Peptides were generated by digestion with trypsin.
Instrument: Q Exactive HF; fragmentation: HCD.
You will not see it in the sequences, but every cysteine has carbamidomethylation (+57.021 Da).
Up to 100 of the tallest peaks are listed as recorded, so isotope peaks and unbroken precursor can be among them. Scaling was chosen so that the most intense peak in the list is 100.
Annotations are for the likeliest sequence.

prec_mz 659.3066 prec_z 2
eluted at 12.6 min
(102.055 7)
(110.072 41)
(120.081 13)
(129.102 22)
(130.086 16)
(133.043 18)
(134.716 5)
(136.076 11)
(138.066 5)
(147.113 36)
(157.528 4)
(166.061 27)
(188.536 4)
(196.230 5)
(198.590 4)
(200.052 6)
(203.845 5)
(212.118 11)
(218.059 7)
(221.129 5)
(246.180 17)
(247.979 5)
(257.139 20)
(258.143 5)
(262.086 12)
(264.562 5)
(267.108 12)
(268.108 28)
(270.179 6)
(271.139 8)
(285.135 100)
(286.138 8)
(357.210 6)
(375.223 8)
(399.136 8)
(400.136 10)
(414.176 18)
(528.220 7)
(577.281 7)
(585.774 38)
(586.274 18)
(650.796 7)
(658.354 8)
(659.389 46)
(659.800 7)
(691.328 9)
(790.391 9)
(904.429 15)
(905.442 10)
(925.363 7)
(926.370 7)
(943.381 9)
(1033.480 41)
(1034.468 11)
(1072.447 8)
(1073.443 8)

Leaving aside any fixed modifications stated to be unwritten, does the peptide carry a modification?
Modified: yes (deamidation on Q3).

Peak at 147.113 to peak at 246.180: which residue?
Spacing 99.067 -> valine (V), residue mass 99.068.

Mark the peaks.
147.113 (y(1) +K), 246.180 (y(2) +V), 375.223 (y(3) +E), 577.281 (y(5) +SD), 691.328 (y(6) +N), 790.391 (y(7) +V), 904.429 (y(8) +N), 1033.480 (y(9) +Q[Deamidated]), 585.774 (y(10)^2+ +H), 285.135 (b(2) +FH), 414.176 (b(3) +Q[Deamidated]), 528.220 (b(4) +N), 943.381 (b(8)), 1072.447 (b(9) +E), 129.102 (y(1)-H2O), 130.086 (y(1)-NH3), 357.210 (y(3)-H2O), 257.139 (a(2)), 650.796 (precursor-NH3^2+), 267.108 (internal HQ[Deamidated]), 102.055 (imm(E)), 110.072 (imm(H)), 120.081 (imm(F)), 258.143 (a(2) isotope), 286.138 (b(2) isotope), 586.274 (y(10)^2+ isotope), 1073.443 (b(9) isotope)

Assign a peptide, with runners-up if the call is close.
  FHQ[Deamidated]NVNSDEVK [0.99]

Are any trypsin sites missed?
No.

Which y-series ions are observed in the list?
y1, y2, y3, y5, y6, y7, y8, y9 and y10.

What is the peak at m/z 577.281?
m/z 577.281 represents y(5), namely the last 5 residues (SDEVK), charge 1+.

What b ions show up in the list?
b2, b3, b4, b8 and b9.